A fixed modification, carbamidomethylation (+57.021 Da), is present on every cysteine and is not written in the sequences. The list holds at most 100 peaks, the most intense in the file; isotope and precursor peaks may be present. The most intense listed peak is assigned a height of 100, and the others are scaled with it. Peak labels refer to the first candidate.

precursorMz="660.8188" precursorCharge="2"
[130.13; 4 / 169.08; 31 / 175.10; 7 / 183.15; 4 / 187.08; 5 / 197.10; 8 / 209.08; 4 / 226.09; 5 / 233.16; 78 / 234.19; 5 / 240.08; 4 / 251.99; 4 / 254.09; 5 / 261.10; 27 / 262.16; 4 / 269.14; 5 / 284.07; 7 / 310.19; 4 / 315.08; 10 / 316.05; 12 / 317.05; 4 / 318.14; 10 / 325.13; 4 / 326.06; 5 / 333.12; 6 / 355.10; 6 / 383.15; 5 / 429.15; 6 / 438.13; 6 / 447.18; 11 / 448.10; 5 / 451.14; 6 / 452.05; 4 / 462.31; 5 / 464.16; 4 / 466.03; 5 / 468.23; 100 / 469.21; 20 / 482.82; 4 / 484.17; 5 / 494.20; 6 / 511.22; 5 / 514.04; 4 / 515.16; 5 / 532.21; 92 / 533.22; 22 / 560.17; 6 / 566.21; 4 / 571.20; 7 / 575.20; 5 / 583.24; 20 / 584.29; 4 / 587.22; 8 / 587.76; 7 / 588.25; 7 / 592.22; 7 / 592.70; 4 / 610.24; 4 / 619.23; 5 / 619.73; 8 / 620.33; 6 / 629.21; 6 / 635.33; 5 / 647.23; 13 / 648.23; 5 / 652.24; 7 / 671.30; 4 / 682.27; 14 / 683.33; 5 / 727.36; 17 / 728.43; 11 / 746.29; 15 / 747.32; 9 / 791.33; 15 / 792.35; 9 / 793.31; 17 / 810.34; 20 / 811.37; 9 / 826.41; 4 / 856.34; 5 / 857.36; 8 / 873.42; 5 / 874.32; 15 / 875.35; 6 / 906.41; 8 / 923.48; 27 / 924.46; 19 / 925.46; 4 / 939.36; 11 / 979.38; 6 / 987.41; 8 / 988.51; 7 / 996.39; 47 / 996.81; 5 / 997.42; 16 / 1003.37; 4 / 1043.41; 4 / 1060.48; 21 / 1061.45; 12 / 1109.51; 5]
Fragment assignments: 175.10 [y1+], 532.21 [y4+], 647.23 [y5+], 746.29 [y6+], 874.32 [y7+], 1003.37 [y8+], 1060.48 [y9+], 261.10 [b2+], 318.14 [b3+], 447.18 [b4+], 575.20 [b5+], 515.16 [y4-NH3+], 629.21 [y5-H2O+], 315.08 [y5-H2O++], 856.34 [y7-H2O+], 857.36 [y7-NH3+], 1043.41 [y9-NH3+], 429.15 [b4-H2O+], 233.16 [a2+], 533.22 [y4+ 13C], 648.23 [y5+ 13C], 747.32 [y6+ 13C], 875.35 [y7+ 13C], 1061.45 [y9+ 13C]
Plausible peptides:
#1 M(+15.99)LGEQVDPLM(+15.99)R	99%
Modifications: oxidation on M1 and oxidation on M10
Molecular formula: C54H93N15O19S2
Calculated monoisotopic mass: 1319.6214 Da
Precursor error: +1.3 ppm
Explained intensity: 35%
Bonds covered: 7 of 10
Taxon: Trichodesmium erythraeum
Neutral mass: 1319.623 Da

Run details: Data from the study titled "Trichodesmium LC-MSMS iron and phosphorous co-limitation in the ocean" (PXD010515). Taxon: Trichodesmium erythraeum IMS101. Conditions of this sample: strain: IMS101. Proteins were cut into peptides with trypsin. The spectra were recorded on Orbitrap Fusion. The fragment scans are low resolution (about ±0.5 m/z).